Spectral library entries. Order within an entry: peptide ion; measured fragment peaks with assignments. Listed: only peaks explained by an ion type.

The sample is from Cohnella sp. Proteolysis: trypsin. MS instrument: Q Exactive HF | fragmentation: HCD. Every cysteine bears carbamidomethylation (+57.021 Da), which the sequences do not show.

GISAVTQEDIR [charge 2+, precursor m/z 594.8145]
pic 131.08 / 7 <internal SA-CO>
pic 143.12 / 82 <a2>
pic 159.08 / 14 <internal SA>
pic 171.11 / 43 <b2>
pic 175.12 / 22 <y1>
pic 201.12 / 13 <internal IS>
pic 229.12 / 7 <internal DI>
pic 240.14 / 22 <b3-H2O>
pic 258.15 / 23 <b3>
pic 288.20 / 46 <y2>
pic 311.17 / 30 <b4-H2O>
pic 329.18 / 14 <b4>
pic 381.19 / 11 <y6++>
pic 430.73 / 8 <y7++>
pic 532.27 / 10 <y4>
pic 660.33 / 21 <y5>
pic 761.38 / 100 <y6>
pic 860.45 / 49 <y7>
pic 931.48 / 19 <y8>
pic 1018.52 / 52 <y9>
Estimated probability: 99%